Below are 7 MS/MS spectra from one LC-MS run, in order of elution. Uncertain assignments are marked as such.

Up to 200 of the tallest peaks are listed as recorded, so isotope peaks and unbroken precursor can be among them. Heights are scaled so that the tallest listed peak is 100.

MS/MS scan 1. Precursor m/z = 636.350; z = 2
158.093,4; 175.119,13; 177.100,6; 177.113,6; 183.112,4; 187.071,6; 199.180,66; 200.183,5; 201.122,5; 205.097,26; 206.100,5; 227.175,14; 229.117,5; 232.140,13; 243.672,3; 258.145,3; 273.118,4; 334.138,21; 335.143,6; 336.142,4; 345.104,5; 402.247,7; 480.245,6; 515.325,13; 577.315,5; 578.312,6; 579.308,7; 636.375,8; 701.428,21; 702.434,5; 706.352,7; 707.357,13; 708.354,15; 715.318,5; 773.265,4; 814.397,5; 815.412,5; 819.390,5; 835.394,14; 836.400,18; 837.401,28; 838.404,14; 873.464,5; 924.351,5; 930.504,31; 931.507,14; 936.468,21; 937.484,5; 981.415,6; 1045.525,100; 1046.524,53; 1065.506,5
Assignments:
ion	m/z
y1 +R	175.12
y2 +G	232.14
y4 +AV	402.25
y5 +I	515.33
y7 +SV	701.43
y9 +GD	873.46
y10 +G	930.50
y11 +D	1045.53
b2 +LI	227.18
y1-NH3	158.09
a2	199.18
int ID-CO	201.12
int ID	229.12
int DGGD	345.10
a2 iso1	200.18
y7 iso1	702.43
y10 iso1	931.51
y11 iso1	1046.52
Putative IDs: {"LIDGGDSVIAVGR": "99%"}

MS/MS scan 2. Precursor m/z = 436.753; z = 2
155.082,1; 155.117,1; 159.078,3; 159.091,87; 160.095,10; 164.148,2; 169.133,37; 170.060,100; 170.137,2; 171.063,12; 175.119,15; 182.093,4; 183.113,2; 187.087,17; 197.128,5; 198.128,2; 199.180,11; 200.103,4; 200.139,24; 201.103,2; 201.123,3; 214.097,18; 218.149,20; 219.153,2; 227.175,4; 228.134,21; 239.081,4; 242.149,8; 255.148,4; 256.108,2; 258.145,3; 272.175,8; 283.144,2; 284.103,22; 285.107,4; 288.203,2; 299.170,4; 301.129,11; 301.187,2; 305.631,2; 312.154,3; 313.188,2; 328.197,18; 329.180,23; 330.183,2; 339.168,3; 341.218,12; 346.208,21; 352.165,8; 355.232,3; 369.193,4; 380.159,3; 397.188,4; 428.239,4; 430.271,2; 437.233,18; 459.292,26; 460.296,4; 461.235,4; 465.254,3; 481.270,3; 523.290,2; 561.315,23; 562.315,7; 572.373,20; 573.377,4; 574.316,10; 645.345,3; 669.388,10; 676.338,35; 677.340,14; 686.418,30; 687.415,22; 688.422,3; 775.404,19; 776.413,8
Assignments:
ion	m/z
y2 +AK	218.15
y3 +Q	346.21
y4 +I	459.29
y5 +L	572.37
y6 +N	686.42
b2 +WN	301.13
y2-H2O	200.14
y2-NH3	201.12
y3-H2O	328.20
y3-NH3	329.18
y6-NH3	669.39
b2-NH3	284.10
b3-NH3	397.19
precursor-NH3++	428.24
int IQA	313.19
int NLI	341.22
int LIQ	355.23
immonium W	159.09
immonium W iso1	160.10
y2 iso1	219.15
b2-NH3 iso1	285.11
y3-NH3 iso1	330.18
y4 iso1	460.30
y5 iso1	573.38
y6 iso1	687.42
y6 iso2	688.42
Putative IDs: {"WNLIQAK": "99%"}

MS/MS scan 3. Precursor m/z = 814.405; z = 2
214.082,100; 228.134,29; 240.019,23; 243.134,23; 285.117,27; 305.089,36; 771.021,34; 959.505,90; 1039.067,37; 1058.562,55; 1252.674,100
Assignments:
ion	m/z
y12	1252.67
b3 +SGC(cam)	305.09
Putative IDs: {"SGC(cam)APEDLPALAEAVK": "60%", "other": "40%"}

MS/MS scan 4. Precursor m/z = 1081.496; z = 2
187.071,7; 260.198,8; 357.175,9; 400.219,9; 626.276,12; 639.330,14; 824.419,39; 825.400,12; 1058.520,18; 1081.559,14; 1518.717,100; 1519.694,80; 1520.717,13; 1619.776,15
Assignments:
ion	m/z
y2 +LK	260.20
y7	824.42
y9 +YA	1058.52
y13	1518.72
y14 +T	1619.78
b2 +GE	187.07
b7-H2O	626.28
Putative IDs: {"GEAGLDTPSFEYAGQSYELK": "90%"}

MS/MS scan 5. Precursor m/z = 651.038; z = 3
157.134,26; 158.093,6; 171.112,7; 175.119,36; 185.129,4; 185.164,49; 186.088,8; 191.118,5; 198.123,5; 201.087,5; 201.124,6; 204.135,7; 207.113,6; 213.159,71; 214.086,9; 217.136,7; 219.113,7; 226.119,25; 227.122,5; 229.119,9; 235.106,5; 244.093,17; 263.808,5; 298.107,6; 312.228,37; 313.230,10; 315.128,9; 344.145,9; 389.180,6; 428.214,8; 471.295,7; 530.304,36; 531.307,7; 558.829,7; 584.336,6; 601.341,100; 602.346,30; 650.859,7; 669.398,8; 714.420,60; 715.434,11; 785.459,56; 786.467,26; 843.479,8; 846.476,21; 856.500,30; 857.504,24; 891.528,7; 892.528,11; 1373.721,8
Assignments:
ion	m/z
y1 +R	175.12
y4 +NQL	530.30
y5 +A	601.34
y6 +I	714.42
y7 +A	785.46
y8 +A	856.50
b2 +LV	213.16
b3 +V	312.23
y1-NH3	158.09
a2	185.16
int AI-CO	157.13
int IG	171.11
int AI	185.13
int GQ	186.09
int LD-CO	201.12
int LD	229.12
int DQ	244.09
int GQE	315.13
int IGQE	428.21
b3 iso1	313.23
y4 iso1	531.31
y5 iso1	602.35
y7 iso1	786.47
y8 iso1	857.50
Putative IDs: {"LVVIGQELDQAAIANQLR": "90%"}

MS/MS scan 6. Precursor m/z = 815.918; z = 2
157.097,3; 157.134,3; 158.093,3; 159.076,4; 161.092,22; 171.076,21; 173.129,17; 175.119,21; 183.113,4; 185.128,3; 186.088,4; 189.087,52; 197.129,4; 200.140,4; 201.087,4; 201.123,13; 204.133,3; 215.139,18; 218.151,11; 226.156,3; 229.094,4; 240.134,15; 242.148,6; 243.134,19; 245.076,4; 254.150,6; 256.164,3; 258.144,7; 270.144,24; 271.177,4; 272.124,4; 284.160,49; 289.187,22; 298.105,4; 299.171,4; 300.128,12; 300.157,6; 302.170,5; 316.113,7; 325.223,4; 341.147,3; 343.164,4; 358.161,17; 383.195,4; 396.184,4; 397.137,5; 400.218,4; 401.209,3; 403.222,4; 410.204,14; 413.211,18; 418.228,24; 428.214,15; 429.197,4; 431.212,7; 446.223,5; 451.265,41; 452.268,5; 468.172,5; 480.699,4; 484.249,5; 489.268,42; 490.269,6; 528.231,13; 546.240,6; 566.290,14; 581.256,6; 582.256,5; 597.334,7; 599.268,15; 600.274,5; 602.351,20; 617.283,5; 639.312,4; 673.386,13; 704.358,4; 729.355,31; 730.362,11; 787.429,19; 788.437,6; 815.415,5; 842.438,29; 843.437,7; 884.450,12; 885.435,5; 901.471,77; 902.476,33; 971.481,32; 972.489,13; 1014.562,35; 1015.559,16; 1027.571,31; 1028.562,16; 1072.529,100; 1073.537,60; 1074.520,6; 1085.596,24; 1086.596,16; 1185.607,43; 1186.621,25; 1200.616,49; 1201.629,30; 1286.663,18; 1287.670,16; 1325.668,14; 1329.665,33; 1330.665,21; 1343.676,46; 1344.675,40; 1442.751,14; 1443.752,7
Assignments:
ion	m/z
y2 +AK	218.15
y3 +A	289.19
y4 +E	418.23
y5 +A	489.27
y6 +L	602.35
y7 +A	673.39
y8 +N	787.43
y9 +N	901.47
y10 +I	1014.56
y11 +A	1085.60
y12 +D	1200.62
y13 +E	1329.67
y14 +I	1442.75
b2 +TS	189.09
b3 +I	302.17
b4 +E	431.21
b5 +D	546.24
b6 +A	617.28
y2-H2O	200.14
y2-NH3	201.12
y3-H2O	271.18
y4-H2O	400.22
y4-NH3	401.21
y9-NH3	884.45
b2-H2O	171.08
b3-H2O	284.16
b5-H2O	528.23
b6-H2O	599.27
a2	161.09
a4	403.22
int AI-CO	157.13
int NA-CO	158.09
int AI	185.13
int NA	186.09
int AE	201.09
int IE-CO	215.14
int NN	229.09
int IE	243.13
int ED	245.08
int ALA	256.16
int AEA	272.12
int EDA-H2O	298.11
int AIN	299.17
int NNA	300.13
int DAI	300.16
int EDA	316.11
int AEAA	343.16
int IED	358.16
int AINN	413.21
int IEDA	429.20
y5 iso1	490.27
b6-H2O iso1	600.27
y8 iso1	788.44
y10 iso1	1015.56
y11 iso1	1086.60
y12 iso1	1201.63
y13 iso1	1330.67
y14 iso1	1443.75
Putative IDs: {"TSIEDAINNALAEAAK": "99%"}
Likely also present: STVGTITEIYDYLR, 2+, precursor 815.92. Ions: y1 175.12, b5 446.22, y3 451.27, y4 566.29, y5 729.36, y6 842.44, b9 902.48, y7 971.48, y8 1072.53, y9 1185.61, y10 1286.66, y11 1343.68

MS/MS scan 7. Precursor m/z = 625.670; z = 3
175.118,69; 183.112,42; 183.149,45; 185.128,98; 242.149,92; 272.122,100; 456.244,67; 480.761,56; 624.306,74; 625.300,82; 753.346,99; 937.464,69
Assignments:
ion	m/z
y1 +R	175.12
y6	753.35
y8 +AL	937.46
b3 +GDV	272.12
b5 +IA	456.24
int IA	185.13
int LQ	242.15
Putative IDs: {"GDVIAILQQALETNSFR": "90%"}

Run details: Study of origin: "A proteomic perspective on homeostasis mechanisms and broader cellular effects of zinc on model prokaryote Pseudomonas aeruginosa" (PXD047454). The sample material stems from Pseudomonas aeruginosa PAO1. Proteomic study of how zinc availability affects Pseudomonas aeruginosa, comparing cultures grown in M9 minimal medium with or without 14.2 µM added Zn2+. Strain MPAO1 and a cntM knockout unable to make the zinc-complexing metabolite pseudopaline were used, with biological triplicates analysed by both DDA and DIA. Sample conditions: material: cells; medium: M9 minimal medium; time: 16 h (mid-log phase). Enzyme used for proteolysis: trypsin. Instrument for these spectra: Q Exactive.